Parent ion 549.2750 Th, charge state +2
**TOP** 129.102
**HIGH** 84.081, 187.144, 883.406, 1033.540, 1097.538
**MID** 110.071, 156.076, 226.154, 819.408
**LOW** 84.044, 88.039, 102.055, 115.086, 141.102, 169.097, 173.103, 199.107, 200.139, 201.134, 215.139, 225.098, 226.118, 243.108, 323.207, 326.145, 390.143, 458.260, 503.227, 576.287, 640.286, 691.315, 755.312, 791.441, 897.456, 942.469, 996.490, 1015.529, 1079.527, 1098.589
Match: TLKDHIM[Oxidation]SH (99%)
Elemental formula: C46H76N14O15S
Monoisotopic mass: 1096.5335 Da
Explained intensity: 56%
Backbone bonds with an ion: 8 of 8
Source protein: tRNA:m(4)X modification enzyme TRM13 homolog (TRMT13, Q9NUP7)
Position in protein: 136-144
Protein's organism: Homo sapiens
Order taken from the database: none
Annotation: 84.08 [imm K-NH3], 1097.54 [parent], 883.41 [y7], 187.14 [a2], 156.08 [y1], 819.41 [y7-CH4SO], 110.07 [imm H], 755.31 [y6], 243.11 [y2], 390.14 [y3], 215.14 [b2], 458.26 [b4], 691.32 [y6-CH4SO], 225.10 [y2-H2O], 640.29 [y5], 996.49 [y8], 326.15 [y3-CH4SO], 503.23 [y4], 576.29 [y5-CH4SO], 791.44 [b7-CH4SO], 88.04 [imm D], 942.47 [b8]

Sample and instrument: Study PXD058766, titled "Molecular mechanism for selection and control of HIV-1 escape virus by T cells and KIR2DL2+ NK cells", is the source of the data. The study's record names Homo sapiens and Human immunodeficiency virus 1. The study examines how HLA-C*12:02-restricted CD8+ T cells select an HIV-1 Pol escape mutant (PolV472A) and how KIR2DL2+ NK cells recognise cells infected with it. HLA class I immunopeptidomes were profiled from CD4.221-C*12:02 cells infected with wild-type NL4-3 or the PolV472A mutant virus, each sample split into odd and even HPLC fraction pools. Sample conditions: strain: CD4.221-C*12:02; material: B lymphoblastoid cells; treatment: HIV-1 NL4-3 infection; genotype: virus wild type; time: 3 days post infection; extract: HLA class I peptides (W6/32 immunoprecipitation); fraction: odd fraction pool. There was no protease digestion in this experiment. Recorded on Q Exactive HF.